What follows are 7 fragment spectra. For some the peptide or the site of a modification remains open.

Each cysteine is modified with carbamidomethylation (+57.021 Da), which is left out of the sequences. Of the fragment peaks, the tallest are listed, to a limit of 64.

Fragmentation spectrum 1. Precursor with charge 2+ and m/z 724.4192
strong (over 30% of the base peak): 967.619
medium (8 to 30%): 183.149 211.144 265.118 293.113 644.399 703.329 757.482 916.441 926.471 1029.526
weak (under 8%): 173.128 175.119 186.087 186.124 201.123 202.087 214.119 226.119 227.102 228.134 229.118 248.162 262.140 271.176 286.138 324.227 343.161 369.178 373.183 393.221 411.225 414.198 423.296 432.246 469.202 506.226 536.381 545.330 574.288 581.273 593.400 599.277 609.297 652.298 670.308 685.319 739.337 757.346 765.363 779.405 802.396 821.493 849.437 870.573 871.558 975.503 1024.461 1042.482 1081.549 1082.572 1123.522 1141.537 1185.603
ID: no peptide assigned

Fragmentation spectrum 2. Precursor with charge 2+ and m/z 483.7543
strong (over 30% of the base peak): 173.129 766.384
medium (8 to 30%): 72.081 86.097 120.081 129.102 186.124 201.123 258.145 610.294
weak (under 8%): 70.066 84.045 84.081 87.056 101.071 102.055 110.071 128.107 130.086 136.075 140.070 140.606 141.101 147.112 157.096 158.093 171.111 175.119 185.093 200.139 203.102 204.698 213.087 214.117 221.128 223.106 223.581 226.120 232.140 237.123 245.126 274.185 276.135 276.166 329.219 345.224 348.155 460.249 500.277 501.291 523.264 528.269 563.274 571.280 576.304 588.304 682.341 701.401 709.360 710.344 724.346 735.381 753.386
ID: SIGVSNFSR (prob. 75%)
Explained peaks:
- 173.129: a2
- 766.384: y7
- 86.097: immonium L/I
- 610.294: y5
- 201.123: b2
- 258.145: b3
- 129.102: internal GV-CO
- 120.081: immonium F
- 72.081: immonium V
- 175.119: y1
- 709.360: y6
- 523.264: y4
- 87.056: immonium N
- 157.096: internal GV
- 158.093: y1-NH3
- 245.126: y2-NH3
- 171.111: internal IG

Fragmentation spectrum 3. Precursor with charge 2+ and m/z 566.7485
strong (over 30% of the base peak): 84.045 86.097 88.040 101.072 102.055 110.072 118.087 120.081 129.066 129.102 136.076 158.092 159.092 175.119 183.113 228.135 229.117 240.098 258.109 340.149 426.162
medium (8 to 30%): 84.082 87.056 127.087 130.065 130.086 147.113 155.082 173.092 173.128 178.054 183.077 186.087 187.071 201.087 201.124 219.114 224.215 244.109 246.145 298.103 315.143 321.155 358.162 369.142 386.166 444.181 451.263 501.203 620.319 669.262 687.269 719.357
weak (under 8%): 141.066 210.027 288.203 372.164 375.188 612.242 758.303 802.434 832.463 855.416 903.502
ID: EADAGWGAEQV (prob. 95%)
PTMs: none
Precursor error: -0.7 ppm
Order not fixed by the main ion series: E1-A2, D3-G5, W6-G7
Explained peaks:
- 229.117: y2-NH3
- 228.135: y2-H2O
- 102.055: a1
- 118.087: y1
- 159.092: immonium W
- 258.109: internal ADA
- 84.045: immonium E-H2O
- 101.072: immonium Q
- 88.040: immonium D
- 426.162: b5-H2O
- 298.103: b3-H2O
- 246.145: y2
- 173.092: a2
- 358.162: y3-NH3
- 201.087: b2
- 369.142: b4-H2O
- 669.262: b7-H2O
- 315.143: internal AGW
- 687.269: b7
- 183.077: b2-H2O
- 386.166: internal GAEQ
- 444.181: b5
- 612.242: b6-H2O
- 372.164: internal AGWG
- 758.303: b8
- 375.188: y3

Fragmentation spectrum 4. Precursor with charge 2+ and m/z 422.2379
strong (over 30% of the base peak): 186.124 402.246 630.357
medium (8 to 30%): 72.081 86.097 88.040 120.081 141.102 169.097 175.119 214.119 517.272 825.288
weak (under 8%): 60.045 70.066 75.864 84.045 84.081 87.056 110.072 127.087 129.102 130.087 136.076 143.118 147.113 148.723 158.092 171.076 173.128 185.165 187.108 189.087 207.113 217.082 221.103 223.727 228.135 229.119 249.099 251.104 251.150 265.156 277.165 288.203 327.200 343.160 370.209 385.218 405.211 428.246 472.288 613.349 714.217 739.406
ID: NVLDGGLR (prob. 75%)
Explained peaks:
- 186.124: a2
- 630.357: y6
- 402.246: y4
- 517.272: y5
- 214.119: b2
- 86.097: immonium L/I
- 72.081: immonium V
- 175.119: y1
- 88.040: immonium D
- 288.203: y2
- 158.092: y1-NH3
- 327.200: b3
- 87.056: a1
- 385.218: y4-NH3
- 228.135: internal GGL
- 229.119: internal LD
- 343.160: internal LDGG

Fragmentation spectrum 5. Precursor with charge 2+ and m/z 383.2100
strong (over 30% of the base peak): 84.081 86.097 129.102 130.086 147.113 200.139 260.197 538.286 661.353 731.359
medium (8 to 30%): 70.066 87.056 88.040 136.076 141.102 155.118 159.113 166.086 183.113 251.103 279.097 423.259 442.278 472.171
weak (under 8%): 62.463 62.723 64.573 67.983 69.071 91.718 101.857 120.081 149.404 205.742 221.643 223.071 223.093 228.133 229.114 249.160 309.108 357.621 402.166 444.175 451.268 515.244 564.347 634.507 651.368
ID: none found

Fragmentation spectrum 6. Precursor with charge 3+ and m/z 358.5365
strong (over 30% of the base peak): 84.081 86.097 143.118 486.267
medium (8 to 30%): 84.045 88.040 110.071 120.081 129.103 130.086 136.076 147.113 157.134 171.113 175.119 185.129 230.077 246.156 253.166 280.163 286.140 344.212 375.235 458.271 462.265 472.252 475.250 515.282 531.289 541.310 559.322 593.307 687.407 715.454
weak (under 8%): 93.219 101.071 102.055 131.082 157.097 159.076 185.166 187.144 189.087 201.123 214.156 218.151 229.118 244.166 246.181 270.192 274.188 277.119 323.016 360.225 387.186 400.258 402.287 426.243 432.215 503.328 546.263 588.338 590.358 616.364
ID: TGLDPSTVRK (prob. 45%); alternatively KTGLDPSTVR (prob. 45%)
More than one sequence is compatible with the scan.
Explained peaks (best match):
- 86.097: immonium L/I
- 84.081: immonium K-NH3
- 129.103: y1-H2O
- 344.212: y6++
- 147.113: y1
- 458.271: y8++
- 88.040: immonium D
- 687.407: y6
- 541.310: internal PSTVR
- 286.140: internal GLD
- 130.086: y1-NH3
- 159.076: b2
- 590.358: y5
- 503.328: y4
- 244.166: a3
- 387.186: b4
- 131.082: a2
- 402.287: y3

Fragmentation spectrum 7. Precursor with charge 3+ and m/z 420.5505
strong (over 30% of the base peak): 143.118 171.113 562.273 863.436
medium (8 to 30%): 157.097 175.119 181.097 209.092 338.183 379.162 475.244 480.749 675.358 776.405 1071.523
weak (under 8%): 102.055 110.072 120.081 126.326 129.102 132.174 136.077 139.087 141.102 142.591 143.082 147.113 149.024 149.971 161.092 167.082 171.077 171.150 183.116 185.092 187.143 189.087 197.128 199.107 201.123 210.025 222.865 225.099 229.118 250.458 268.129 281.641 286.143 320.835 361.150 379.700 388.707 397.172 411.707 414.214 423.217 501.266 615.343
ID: unidentified

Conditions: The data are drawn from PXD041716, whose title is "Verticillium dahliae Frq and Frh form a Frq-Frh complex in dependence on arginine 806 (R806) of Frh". Material from Verticillium dahliae JR2 was analysed. Mycelia grown 2 days in simulated xylem medium in light; GFP-trap pull-down; chloroform-methanol extraction; trypsin digestion with RapiGest; StageTip cleanup; LC-MS/MS on Q Exactive HF (HCD); MaxQuant/Perseus label-free analysis. Enzyme used for proteolysis: trypsin. Source instrument: Q Exactive HF. The peak lists were processed by MaxQuant, which moves fragments of known charge to their 1+ m/z.